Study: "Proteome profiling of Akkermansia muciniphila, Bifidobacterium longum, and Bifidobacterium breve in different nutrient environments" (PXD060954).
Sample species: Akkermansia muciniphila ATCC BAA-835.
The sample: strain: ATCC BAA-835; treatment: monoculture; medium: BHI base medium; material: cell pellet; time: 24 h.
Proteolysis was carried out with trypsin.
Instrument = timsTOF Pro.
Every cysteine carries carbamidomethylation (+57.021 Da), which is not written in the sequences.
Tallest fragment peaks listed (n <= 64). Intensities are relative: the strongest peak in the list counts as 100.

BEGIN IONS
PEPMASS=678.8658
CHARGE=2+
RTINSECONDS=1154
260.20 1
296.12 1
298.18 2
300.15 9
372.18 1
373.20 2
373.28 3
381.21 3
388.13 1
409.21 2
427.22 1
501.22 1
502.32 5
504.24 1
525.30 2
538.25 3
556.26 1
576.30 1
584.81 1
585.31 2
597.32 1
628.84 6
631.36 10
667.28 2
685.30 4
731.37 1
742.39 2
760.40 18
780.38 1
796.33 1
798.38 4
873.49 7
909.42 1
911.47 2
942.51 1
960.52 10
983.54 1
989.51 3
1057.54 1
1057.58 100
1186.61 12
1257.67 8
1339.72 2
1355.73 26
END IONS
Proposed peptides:
1. VAEPSLEEELLK (0.99)
Monoisotopic mass: 1355.7184 Da
Precursor mass error: -1.0 ppm
Matched intensity: 69%
Precursor neutral mass: 1355.717 Da
Explained peaks: [(260.20, "y2"), (298.18, "int PSL"), (300.15, "b3"), (373.28, "y3"), (388.13, "int EEE"), (427.22, "int EPSL"), (501.22, "int LEEE"), (502.32, "y4"), (556.26, "int PSLEE"), (584.81, "y10-H2O 2+"), (597.32, "b6"), (631.36, "y5"), (742.39, "y6-H2O"), (760.40, "y6"), (873.49, "y7"), (942.51, "y8-H2O"), (960.52, "y8"), (1057.58, "y9"), (1186.61, "y10")]